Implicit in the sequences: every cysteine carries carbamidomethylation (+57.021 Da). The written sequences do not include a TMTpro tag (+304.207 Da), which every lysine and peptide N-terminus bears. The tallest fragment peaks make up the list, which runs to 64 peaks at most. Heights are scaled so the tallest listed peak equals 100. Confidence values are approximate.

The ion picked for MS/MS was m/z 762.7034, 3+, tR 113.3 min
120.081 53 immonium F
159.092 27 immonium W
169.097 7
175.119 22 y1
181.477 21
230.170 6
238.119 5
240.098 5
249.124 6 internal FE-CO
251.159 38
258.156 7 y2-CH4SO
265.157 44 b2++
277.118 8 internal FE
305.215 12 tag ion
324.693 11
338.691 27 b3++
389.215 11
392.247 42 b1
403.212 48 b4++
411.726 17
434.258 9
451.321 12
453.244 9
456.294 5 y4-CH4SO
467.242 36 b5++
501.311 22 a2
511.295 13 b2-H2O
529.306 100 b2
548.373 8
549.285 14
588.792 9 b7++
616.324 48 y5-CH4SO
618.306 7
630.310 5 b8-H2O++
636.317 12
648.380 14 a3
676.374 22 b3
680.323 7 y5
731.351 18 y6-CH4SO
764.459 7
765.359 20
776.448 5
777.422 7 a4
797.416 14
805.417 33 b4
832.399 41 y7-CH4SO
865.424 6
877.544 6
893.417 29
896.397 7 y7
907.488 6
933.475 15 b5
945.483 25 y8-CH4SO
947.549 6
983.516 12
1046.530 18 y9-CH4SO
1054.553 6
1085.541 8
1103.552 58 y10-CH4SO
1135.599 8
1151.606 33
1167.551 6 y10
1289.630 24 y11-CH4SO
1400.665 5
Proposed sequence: SHFEQWGTLTDCVVM[Oxidation]R, near certain, 99%
Chemical formula: C93[13C]7H153N25[15N]2O30S2
Error: -0.4 ppm
Intensity explained: 69%
Backbone bonds with an ion: 10 of 15
Observed mass: 2285.088 Da

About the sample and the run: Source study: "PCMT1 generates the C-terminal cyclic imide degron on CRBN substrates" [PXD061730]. Organisms in this study: Homo sapiens and Mus musculus. Recorded for this sample: run type: fraction series; material: hippocampus; tmt channels: wild type and Crbn knockout mice (4 each); fraction: 14. Cleaved with trypsin. MS2 spectra: HCD, acquired on Orbitrap Eclipse.